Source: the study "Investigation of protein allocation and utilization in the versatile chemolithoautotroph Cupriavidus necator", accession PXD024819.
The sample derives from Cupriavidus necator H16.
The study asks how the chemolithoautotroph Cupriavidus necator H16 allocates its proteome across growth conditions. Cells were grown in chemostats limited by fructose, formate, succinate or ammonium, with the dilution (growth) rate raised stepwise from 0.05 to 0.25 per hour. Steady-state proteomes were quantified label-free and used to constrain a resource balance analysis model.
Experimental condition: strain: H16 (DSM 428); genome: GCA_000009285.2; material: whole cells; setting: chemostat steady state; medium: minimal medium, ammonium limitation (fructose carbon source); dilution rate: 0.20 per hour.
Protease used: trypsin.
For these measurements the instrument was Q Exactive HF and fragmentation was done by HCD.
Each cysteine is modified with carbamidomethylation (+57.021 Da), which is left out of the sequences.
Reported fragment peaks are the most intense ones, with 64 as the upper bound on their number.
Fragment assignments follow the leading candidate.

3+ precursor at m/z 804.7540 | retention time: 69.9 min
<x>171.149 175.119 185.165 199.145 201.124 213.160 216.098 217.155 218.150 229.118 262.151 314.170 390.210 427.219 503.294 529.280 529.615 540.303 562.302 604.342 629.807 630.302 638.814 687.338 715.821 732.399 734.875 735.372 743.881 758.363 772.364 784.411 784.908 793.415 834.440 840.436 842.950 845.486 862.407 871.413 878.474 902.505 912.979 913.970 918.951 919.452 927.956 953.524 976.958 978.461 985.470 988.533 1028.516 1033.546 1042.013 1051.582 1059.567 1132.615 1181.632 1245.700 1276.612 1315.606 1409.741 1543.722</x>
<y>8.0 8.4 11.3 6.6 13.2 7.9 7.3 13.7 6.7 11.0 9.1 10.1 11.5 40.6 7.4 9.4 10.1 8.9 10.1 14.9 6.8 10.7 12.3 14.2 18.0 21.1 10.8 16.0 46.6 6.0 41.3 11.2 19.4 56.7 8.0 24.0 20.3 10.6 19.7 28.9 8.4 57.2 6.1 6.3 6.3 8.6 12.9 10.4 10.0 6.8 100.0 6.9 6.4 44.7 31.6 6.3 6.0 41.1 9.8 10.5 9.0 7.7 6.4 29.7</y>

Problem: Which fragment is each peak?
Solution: y2 +VV at 217.155, b2 +DL at 229.118, b12 at 1315.606, b13(2+) +D at 715.821, b14 +I at 1543.722, b14(2+) at 772.364, b16(2+) +PT at 871.413, b17(2+) +I at 927.956, b18(2+) +D at 985.470, b19(2+) +L at 1042.013, y2-H2O at 199.145, b16-H2O(2+) at 862.407, b17-H2O(2+) at 918.951, a2 at 201.124, LAE internal at 314.170, DIPT internal at 427.219, PTIDL internal at 540.303, b17-H2O(2+)+i at 919.452

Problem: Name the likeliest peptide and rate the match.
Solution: DLPEHMAALAEHDIPTIDLLVV (confidence 99%)

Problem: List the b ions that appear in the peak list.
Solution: b2, b12, b13, b14, b16, b17, b18 and b19.

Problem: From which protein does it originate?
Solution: Bifunctional purine biosynthesis protein PurH (purH, Q0KEC0), residues 79 to 100.